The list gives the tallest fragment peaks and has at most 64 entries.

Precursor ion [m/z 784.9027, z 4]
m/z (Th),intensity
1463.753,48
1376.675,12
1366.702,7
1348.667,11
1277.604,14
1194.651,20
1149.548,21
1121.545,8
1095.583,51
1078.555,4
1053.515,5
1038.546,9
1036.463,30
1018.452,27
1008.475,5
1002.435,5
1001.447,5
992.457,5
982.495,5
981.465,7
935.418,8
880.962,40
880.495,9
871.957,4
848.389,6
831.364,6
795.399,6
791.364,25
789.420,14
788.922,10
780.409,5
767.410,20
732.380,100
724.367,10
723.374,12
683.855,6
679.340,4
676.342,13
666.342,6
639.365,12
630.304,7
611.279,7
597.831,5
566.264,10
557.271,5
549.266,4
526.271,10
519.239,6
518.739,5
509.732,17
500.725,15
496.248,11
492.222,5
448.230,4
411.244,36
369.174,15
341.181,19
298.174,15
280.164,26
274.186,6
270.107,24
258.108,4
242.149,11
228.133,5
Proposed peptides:
1. QYRVEN(deam)GSTIQVPSLPGDVGGTIQLDHVR (95%)
Modifications: deamidation on N6
Formula: C135H218N40O46
Backbone bonds with an ion: 19 of 28
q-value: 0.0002
From protein: Large ribosomal subunit protein bL21 (rplU, A0A0K2G982)
Taxon: Nitrospira moscoviensis
Precursor neutral mass: 3135.582 Da
Fragment assignments: 732.380 = y14 2+; 1095.583 = y10; 1463.753 = y14; 880.962 = y17 2+; 411.244 = y3; 1036.463 = b9; 1018.452 = b9-H2O; 280.164 = int PSL-H2O; 791.364 = b6; 270.107 = int PGD; 1149.548 = b10; 1194.651 = y11; 767.410 = y6; 509.732 = b9-H2O 2+; 369.174 = int PGDV; 298.174 = int PSL; 1277.604 = b11; 789.420 = y15 2+ iso1; 676.342 = b5; 1376.675 = b12; 723.374 = y14-H2O 2+; 242.149 = int IQ; 788.922 = y15 2+; 526.271 = y4; 880.495 = y7; 935.418 = b8; 1366.702 = y13; 630.304 = b11-H2O 2+; 831.364 = b7-NH3; 848.389 = b7; 274.186 = y2; 683.855 = y13 2+; 519.239 = b9 2+ iso1; 518.739 = b9 2+; 597.831 = y11 2+; 1008.475 = a9; 228.133 = int QV; 448.230 = b3; 871.957 = y17-H2O 2+

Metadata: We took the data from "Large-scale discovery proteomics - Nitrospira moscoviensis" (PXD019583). Source organism: Nitrospira moscoviensis. Sample details: run type: fraction series; strain: M-1; genome: NZ_CP011801.1; material: cells; medium: NOB mineral salts medium with nitrite; setting: membrane bioreactor, steady state; extract: soluble protein fraction, high pH reversed-phase fractionated; fraction: high pH fraction 6. For digestion, trypsin was used. These spectra were measured on Q Exactive.